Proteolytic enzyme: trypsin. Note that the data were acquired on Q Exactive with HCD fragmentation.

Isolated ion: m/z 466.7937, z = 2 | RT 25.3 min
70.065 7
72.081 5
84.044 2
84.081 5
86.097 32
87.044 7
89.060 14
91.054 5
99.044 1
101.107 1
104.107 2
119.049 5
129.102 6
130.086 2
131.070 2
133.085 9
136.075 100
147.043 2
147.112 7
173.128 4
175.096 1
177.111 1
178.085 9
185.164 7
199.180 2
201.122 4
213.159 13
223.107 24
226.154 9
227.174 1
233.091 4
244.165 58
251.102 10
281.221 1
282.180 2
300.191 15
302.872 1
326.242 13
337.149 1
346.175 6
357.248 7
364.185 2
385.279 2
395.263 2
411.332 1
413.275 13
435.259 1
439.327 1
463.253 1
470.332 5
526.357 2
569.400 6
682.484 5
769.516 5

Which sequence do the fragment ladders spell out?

Precursor neutral mass is 931.573 Da (m/z 466.7937, charge state 2+).

y series | from C-terminus | start H2O + H+ (19.018):
y1 147.112: +128.094 = K
y2 244.165: +97.053 = P
y3 357.248: +113.083 = L/I
y4 470.332: +113.084 = L/I
y5 569.400: +99.068 = V
y6 682.484: +113.084 = L/I
y7 769.516: +87.032 = S
Spacing between the final y ion and MH+: 163.06 = Y

b series, read from the N-terminus, starting from a proton (1.007):
b2 251.102: +250.095 = maybe S + Y; order not shown
b3 364.185: +113.083 = L/I
b4 463.253: +99.068 = V

Result: YSLVIIPK, 931.574 Da (calculated). Caveat: nothing in these steps tells L from I.

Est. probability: 99%
Fragment ions:
- 70.065: imm(P)
- 72.081: imm(V)
- 84.081: imm(K-17)
- 86.097: imm(L/I)
- 101.107: imm(K)
- 129.102: y(1)-18
- 130.086: y(1)-17
- 136.075: imm(Y)
- 147.112: y(1)
- 173.128: internal SL-28
- 185.164: internal LV-28
- 199.180: internal II-28
- 201.122: internal SL
- 213.159: internal LV
- 223.107: a(2)
- 226.154: y(2)-18
- 227.174: internal II
- 233.091: b(2)-18
- 244.165: y(2)
- 251.102: b(2)
- 282.180: internal SLV-18
- 300.191: internal SLV
- 326.242: internal LVI
- 346.175: b(3)-18
- 357.248: y(3)
- 364.185: b(3)
- 413.275: internal SLVI
- 435.259: a(4)
- 439.327: internal LVII
- 463.253: b(4)
- 470.332: y(4)
- 569.400: y(5)
- 682.484: y(6)
- 769.516: y(7)